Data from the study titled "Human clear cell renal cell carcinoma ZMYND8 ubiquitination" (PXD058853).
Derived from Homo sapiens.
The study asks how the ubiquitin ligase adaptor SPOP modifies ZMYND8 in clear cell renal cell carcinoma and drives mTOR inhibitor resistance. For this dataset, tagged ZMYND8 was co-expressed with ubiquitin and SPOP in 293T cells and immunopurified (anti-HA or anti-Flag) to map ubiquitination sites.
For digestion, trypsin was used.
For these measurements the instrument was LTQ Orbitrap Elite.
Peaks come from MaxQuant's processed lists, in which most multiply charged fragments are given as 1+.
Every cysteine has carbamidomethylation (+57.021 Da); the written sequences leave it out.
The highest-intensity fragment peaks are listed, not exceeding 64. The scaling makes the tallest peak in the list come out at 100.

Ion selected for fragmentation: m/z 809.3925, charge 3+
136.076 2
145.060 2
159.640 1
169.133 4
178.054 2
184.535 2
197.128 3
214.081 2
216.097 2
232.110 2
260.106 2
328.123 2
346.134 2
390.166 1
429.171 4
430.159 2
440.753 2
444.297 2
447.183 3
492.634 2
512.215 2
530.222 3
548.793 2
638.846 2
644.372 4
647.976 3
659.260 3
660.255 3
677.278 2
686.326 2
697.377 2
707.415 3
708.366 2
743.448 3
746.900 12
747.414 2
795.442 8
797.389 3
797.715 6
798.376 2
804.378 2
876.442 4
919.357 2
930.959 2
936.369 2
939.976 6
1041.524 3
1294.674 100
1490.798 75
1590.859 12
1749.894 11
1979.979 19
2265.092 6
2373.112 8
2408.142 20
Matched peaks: y4 = 444.297, y6 +AE = 644.372, y7 +V = 743.448, y8 2+ +H = 440.753, y10 2+ +SE = 548.793, y12 +PT = 1294.674, y13 2+ +V = 697.377, y14 +P = 1490.798, y15 2+ +V = 795.442, y16 +C = 1749.894, y17 2+ +E = 939.976, y18 +T = 1979.979, b2 +GS = 145.060, b4 +SN = 346.134, b5 +T = 447.183, b7 +TE = 677.278, b9 +CV = 936.369, y12-H2O 2+ = 638.846, y17-H2O 2+ = 930.959, y21-NH3 = 2265.092, b3-H2O = 214.081, b4-H2O = 328.123, b5-H2O = 429.171, b5-NH3 = 430.159, b6-H2O = 530.222, b7-H2O = 659.260, b7-NH3 = 660.255, b9-NH3 = 919.357, internal VP-CO = 169.133, internal VP = 197.128, internal NT = 216.097, internal CV-CO = 232.110, internal CV = 260.106
Ranked matches: {"GSSNTTECVPVPTSEHVAEIVGR": "firm"}
Matched intensity: 75% | Bond coverage: 14 of 22 | Source protein: RNA-binding protein MEX3A (MEX3A, A1L020) | Location: 128-150 | Organism: Homo sapiens | Measured neutral mass: 2425.156 Da